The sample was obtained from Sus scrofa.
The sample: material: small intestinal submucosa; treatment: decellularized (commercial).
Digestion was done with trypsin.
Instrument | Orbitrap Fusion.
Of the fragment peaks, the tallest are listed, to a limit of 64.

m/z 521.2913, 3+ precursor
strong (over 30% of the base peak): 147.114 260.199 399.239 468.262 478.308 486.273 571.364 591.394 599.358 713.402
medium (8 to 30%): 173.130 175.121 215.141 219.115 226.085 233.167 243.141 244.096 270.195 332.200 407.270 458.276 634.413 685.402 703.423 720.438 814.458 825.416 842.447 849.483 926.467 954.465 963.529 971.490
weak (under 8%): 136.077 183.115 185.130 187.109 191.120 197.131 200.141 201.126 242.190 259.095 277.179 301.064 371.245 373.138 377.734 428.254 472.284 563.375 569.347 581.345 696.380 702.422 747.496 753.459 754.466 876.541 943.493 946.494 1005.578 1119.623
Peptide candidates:
1. RIESLNEEIAFLK - 0.99
PTMs: none; Elemental formula: C70H116N18O22; Precursor error: +0.6 ppm; Share of listed intensity explained: 82%; Observed mass: 1560.852 Da
Annotation: 486.27 [b4]; 478.31 [y4]; 599.36 [b5]; 713.40 [b6]; 591.39 [y5]; 571.36 [a5]; 260.20 [y2]; 399.24 [b3]; 468.26 [b4-H2O]; 147.11 [y1]; 407.27 [y3]; 954.47 [b8-NH3]; 720.44 [y6]; 842.45 [b7]; 971.49 [b8]; 332.20 [IAF internal]; 849.48 [y7]; 173.13 [SL-CO internal]; 458.28 [a4]; 219.12 [AF internal]; 825.42 [b7-NH3]; 270.20 [b2]; 244.10 [NE internal]; 963.53 [y8]; 226.09 [NE-H2O internal]; 702.42 [y6-H2O]; 201.13 [SL internal]; 185.13 [IA internal]; 242.19 [y2-H2O]; 371.25 [a3]; 943.49 [a8]; 946.49 [y8-NH3]; 581.35 [b5-H2O]; 259.10 [EE internal]; 183.12 [SL-H2O internal]; 373.14 [NEE internal]; 191.12 [b3-H2O^2]; 696.38 [b6-NH3]